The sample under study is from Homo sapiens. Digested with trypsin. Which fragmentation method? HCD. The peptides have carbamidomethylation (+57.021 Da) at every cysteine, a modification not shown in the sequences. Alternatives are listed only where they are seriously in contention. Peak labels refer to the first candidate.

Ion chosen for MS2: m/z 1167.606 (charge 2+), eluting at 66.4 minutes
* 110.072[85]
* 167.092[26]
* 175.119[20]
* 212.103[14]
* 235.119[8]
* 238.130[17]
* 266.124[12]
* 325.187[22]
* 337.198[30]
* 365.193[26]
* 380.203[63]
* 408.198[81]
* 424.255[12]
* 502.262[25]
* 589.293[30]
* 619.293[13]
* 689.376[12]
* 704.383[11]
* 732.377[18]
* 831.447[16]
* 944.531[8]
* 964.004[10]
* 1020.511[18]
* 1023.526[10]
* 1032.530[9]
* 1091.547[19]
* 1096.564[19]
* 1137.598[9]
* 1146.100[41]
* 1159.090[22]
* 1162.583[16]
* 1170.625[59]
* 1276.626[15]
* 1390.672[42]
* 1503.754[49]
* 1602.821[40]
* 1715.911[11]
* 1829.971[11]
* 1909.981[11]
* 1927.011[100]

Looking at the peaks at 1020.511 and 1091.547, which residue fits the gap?
A difference of 71.036 is observed; it matches alanine (A), residue mass 71.037.

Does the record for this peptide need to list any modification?
The answer is yes: carbamylation on the N-terminus.

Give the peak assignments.
175.119 = y1, 502.262 = y4, 589.293 = y5, 1020.511 = y9, 1091.547 = y10, 1162.583 = y11, 1276.626 = y12, 1390.672 = y13, 1503.754 = y14, 1602.821 = y15, 1715.911 = y16, 1927.011 = y18, 964.004 = y18++, 1032.530 = y19++, 1096.564 = y21++, 408.198 = b4, 619.293 = b6, 732.377 = b7, 831.447 = b8, 944.531 = b9, 1909.981 = y18-NH3, 1023.526 = y19-H2O++, 380.203 = a4, 704.383 = a7, 1159.090 = parent-NH3++, 212.103 = internal PN, 235.119 = internal HP, 266.124 = internal AGH, 325.187 = internal PNI, 424.255 = internal PNIV, 110.072 = Imm-H

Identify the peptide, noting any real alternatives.
[Carbamyl]-VAGHPNIVINNAAGNFISPTER (99%)

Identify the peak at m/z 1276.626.
m/z: 1276.626 | Ion: y12 | Description: the last 12 residues (NAAGNFISPTER), charge 1+

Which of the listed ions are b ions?
b4, b6, b7, b8 and b9.

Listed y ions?
y1, y4, y5, y9, y10, y11, y12, y13, y14, y15, y16, y18, y19 and y21.